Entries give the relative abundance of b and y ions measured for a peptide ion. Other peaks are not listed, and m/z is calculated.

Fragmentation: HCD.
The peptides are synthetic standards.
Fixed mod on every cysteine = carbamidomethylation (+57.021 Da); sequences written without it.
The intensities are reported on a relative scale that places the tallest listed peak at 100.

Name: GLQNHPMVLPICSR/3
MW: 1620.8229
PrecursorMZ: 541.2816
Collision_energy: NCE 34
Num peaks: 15
171.113 8 b2
175.119 31 y1
262.151 4 y2
299.171 5 b3
316.663 23 y5^2+
373.205 4 y6^2+
422.182 24 y3
535.266 19 y4
550.273 8 b5
632.318 100 y5
745.403 12 y6
778.366 14 b7
877.435 25 b8
990.519 4 b9
1072.564 14 y9

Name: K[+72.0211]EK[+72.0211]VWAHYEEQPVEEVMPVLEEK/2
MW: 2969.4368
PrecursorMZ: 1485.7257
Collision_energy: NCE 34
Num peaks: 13
147.113 11 y1
276.155 8 y2
330.166 25 b2
518.282 40 y4
530.282 34 b3
629.350 12 b4
714.403 100 y6
845.444 26 y7
886.467 17 b6
1023.526 20 b7
1073.555 15 y9
1186.589 21 b8
1572.733 19 b11

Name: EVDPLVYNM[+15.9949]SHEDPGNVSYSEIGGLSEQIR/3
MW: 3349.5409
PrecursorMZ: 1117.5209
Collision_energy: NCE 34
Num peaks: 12
175.119 99 y1
229.118 19 b2
441.198 23 b4
632.336 16 y5
802.442 28 y7
859.463 100 y8
972.547 60 y9
1101.590 22 y10
1188.622 47 y11
1351.685 20 y12
1438.717 68 y13
1805.903 28 y17

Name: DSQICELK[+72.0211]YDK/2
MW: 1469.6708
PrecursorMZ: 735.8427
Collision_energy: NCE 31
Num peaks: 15
147.113 36 y1
203.066 36 b2
262.140 37 y2
331.125 87 b3
425.203 100 y3
444.209 29 b4
570.784 1 y8^2+
625.319 70 y4
634.813 4 y9^2+
738.403 54 y5
846.366 1 b7
867.446 50 y6
1027.476 1 y7
1046.482 1 b8
1209.546 1 b9